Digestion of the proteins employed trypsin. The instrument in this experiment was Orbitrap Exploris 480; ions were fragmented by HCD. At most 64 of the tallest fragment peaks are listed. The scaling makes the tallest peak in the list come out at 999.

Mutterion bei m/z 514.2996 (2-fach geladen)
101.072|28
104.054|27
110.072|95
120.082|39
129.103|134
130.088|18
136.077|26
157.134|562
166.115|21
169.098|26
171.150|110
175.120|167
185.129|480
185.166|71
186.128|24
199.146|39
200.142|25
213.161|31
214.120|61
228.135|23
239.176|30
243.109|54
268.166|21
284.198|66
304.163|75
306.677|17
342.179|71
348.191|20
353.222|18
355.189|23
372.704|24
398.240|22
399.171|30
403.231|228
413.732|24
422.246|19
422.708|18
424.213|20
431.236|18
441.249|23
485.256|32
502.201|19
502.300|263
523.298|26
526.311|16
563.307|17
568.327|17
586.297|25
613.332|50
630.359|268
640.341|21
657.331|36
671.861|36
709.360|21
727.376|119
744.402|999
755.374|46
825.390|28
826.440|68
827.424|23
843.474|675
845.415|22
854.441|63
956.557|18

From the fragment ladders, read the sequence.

The precursor has m/z 514.2996 and charge 2+, which gives a neutral mass of 1026.585 Da.

y series, C-terminal end first, starting from the mass of water plus a proton (19.018):
y1 175.120: +156.102 = R
y2 304.163: +129.043 = E
y3 403.231: +99.068 = V
y4 502.300: +99.069 = V
y5 630.359: +128.059 = Q
y6 744.402: +114.043 = N
y7 843.474: +99.072 = V
y8 956.557: +113.083 = L/I
Gap between the last y ion and the whole peptide (MH+): 71.03 = A

The b-ion series, read from the N-terminus, with a start of 1.007 (one proton):
b2 185.129: +184.122 = possibly A + L/I (order not shown)
b3 284.198: +99.069 = V
b4 398.240: +114.042 = N

Match: ALVNQVVER, calculated mass 1026.582 Da. The masses do not tell L from I, so that choice is not read from the ladders.

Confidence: 99%
Peaks accounted for:
y6+	744.402
y7+	843.474
a2+	157.134
b2+	185.129
y5+	630.359
y4+	502.300
y3+	403.231
y1+	175.120
y6-NH3+	727.376
internal-VV-CO	171.150
y2+	304.163
internal-LV-CO	185.166
internal-VNQ	342.179
y7-NH3+	826.440
b3+	284.198
internal-VN	214.120
internal-NQ	243.109
y5-NH3+	613.332
internal-VV	199.146
internal-LV	213.161
immonium Q	101.072
internal-QV-CO	200.142
y6++	372.704
internal-VNQV	441.249
internal-QV	228.135
b4+	398.240
y8+	956.557
y5-H2O++	306.677